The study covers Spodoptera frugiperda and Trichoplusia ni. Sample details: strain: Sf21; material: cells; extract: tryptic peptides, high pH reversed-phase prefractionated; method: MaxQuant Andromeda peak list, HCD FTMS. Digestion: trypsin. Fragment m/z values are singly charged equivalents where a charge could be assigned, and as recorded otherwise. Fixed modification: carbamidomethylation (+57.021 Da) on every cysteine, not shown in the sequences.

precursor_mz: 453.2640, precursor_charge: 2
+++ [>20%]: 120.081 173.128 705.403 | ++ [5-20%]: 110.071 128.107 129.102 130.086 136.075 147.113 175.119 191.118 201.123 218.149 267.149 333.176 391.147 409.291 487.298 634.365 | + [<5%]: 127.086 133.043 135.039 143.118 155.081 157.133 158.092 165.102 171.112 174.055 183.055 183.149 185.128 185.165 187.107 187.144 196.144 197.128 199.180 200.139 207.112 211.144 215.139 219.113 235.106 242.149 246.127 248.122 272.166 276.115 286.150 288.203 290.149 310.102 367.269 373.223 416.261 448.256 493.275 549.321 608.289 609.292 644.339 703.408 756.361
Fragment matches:
  120.081 F immonium
  173.128 a2
  705.403 y6
  201.123 b2
  175.119 y1
  634.365 y5
  487.298 y4
  191.118 int(AF-CO)
  290.149 int(AFA)
  219.113 int(AF)
  286.150 y2-NH3
  158.092 y1-NH3
  416.261 y3
  157.133 int(LA-CO)
  242.149 int(LQ)
  185.128 int(LA)
Possible identities:
1. SLAFALQR	high
Chemical formula: C41H68N12O11
Error: +0.4 ppm
Explained intensity: 54%
Cleavages seen: 5 of 7
Neutral mass: 904.513 Da